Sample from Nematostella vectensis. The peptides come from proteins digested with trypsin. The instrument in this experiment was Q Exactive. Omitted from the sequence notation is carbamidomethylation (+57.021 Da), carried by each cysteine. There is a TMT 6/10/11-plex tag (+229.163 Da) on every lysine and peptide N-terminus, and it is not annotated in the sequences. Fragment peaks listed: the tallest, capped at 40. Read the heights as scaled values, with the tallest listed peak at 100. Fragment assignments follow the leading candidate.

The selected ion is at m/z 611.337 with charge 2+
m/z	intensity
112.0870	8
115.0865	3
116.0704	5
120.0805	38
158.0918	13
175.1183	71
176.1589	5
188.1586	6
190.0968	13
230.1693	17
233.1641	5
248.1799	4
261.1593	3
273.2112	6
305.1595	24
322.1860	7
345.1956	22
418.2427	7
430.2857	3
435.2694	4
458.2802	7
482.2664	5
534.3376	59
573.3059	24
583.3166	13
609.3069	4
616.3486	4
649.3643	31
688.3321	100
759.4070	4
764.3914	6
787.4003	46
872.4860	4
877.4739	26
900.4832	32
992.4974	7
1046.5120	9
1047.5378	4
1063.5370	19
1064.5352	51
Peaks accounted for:
112.0870: imm(R-17)
120.0805: imm(F)
158.0918: y1-17
175.1183: y1
230.1693: cleaved tag
233.1641: internal LF-28
261.1593: internal LF
305.1595: y2-17
322.1860: y2
345.1956: b1
418.2427: y3-17
430.2857: a2
435.2694: y3
458.2802: b2
534.3376: y4
573.3059: b3
649.3643: y5
688.3321: b4
759.4070: a5
764.3914: y6
787.4003: b5
872.4860: a6
877.4739: y7
900.4832: b6
Top candidate: DLDDVLFR [99%]
Mods: only the fixed ones
Calculated mass: 1220.6604 Da
Bond coverage: 7 of 7
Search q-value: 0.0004
Protein: Uncharacterized protein (NEMVEDRAFT_v1g222564, A7T5E2)
Protein positions: 98-105
Species: Nematostella vectensis